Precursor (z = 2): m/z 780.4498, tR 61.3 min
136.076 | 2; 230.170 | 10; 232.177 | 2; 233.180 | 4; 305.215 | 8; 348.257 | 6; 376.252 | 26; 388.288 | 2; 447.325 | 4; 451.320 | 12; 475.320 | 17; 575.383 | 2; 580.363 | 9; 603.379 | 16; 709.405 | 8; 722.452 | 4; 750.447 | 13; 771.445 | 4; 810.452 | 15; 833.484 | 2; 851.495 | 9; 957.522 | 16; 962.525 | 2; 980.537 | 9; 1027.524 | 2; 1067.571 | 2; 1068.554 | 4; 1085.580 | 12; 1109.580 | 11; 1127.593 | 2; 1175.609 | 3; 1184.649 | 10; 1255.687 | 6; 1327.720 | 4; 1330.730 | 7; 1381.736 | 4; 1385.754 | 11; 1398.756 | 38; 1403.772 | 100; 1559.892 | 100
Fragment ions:
305.215	cleaved tag
348.257	a1
376.252	b1
447.325	a2
451.320	y1
475.320	b2
575.383	a3
580.363	y2
603.379	b3
709.405	y3
722.452	a4
750.447	b4
771.445	prec-H2O++
810.452	y4
833.484	b5-H2O
851.495	b5
957.522	y5
962.525	b6-H2O
980.537	b6
1067.571	y6-H2O
1068.554	y6-NH3
1085.580	y6
1109.580	b7
1184.649	y7
1559.892	prec
Interpretation: (tmtpro)-AVQFTEEK(tmtpro), near certain
Elemental formula: C58[13C]14H116N12[15N]4O21; Precursor error: -0.1 ppm; Bond coverage: 7 of 7; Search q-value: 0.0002

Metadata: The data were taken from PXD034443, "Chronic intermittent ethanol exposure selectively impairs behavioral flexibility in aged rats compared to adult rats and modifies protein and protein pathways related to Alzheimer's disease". The sample was sourced from Rattus norvegicus. Protease used: trypsin. Mass spectrometer: Q Exactive HF.